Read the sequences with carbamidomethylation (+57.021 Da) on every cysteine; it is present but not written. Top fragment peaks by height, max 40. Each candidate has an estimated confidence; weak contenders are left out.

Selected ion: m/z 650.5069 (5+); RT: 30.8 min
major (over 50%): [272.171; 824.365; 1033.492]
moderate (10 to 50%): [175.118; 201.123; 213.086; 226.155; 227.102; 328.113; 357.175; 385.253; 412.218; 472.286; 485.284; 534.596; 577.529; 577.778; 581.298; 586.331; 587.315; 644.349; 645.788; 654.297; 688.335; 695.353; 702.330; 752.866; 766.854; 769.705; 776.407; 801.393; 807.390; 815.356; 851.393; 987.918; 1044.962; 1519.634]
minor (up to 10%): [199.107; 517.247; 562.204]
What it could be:
1. KPADWEDREYIEDPDDIKPEGYDSIPR (0.99)
Elemental formula: C143H210N36O51 | Calculated mass: 3247.4946 Da | Mass error: +1.1 ppm | Matched intensity: 80% | Precursor neutral mass: 3247.498 Da | Stretches of unproven order: K1-P2, A3-D4, W5-Y10, P19-E20, G21-Y22
Fragment annotation: 824.365 = b13^2+, 1033.492 = y9, 272.171 = y2, 472.286 = y4, 534.596 = y14^3+, 587.315 = y5, 645.788 = b10^2+, 702.330 = b11^2+, 766.854 = b12^2+, 801.393 = y14^2+, 815.356 = b13-18^2+, 752.866 = y13^2+, 695.353 = y12^2+, 328.113 = internal DPD, 175.118 = y1, 213.086 = internal DP, 987.918 = b16^2+, 807.390 = y7, 227.102 = internal PE, 581.298 = y10^2+, 412.218 = b4, 385.253 = y3, 201.123 = internal SI, 226.155 = b2, 517.247 = y9^2+, 199.107 = internal PE-28

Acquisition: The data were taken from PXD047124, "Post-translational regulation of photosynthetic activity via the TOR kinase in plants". Sample organism: Nicotiana benthamiana. Proteolytic enzyme: trypsin. Instrument used: Q Exactive. Fragmentation used: HCD.